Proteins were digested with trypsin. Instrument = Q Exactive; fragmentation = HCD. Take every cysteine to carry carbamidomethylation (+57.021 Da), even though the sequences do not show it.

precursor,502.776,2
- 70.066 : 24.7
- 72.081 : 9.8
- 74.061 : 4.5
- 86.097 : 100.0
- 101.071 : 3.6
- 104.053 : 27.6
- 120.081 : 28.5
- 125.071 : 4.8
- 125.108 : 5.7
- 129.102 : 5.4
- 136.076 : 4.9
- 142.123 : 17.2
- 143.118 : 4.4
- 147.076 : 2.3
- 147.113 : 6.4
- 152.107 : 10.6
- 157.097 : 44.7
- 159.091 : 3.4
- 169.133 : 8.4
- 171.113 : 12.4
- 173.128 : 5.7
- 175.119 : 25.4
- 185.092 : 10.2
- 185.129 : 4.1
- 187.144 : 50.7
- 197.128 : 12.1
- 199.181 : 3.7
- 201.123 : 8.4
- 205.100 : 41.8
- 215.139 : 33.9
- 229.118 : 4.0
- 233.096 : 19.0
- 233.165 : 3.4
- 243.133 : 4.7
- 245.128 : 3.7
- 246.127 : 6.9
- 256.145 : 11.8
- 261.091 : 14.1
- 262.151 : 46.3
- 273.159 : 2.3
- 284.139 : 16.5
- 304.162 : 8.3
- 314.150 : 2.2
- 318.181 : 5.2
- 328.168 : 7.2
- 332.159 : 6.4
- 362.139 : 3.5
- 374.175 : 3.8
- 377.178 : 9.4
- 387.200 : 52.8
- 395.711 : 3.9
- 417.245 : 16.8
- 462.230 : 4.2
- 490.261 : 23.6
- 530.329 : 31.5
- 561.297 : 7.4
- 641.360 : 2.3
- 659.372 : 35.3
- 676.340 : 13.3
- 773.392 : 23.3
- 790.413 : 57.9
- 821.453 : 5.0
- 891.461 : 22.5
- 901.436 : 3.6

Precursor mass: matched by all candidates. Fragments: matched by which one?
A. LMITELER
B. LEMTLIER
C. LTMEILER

LTMEILER, candidate C. Matched b and y ions by option: 5 for A, 7 for B and 9 for C.

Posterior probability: 0.99
Peak labels: 175.119 = y1, 304.162 = y2, 417.245 = y3, 530.329 = y4, 659.372 = y5, 790.413 = y6, 395.711 = y6 2+, 891.461 = y7, 215.139 = b2, 641.360 = y5-H2O, 773.392 = y6-NH3, 387.200 = y6-NH3 2+, 197.128 = b2-H2O, 328.168 = b3-H2O, 187.144 = a2, 205.100 = TM-CO internal, 233.096 = TM internal, 243.133 = EI internal, 261.091 = ME internal, 362.139 = TME internal, 374.175 = MEI internal, 74.061 = imm. T, 86.097 = imm. L/I, 104.053 = imm. M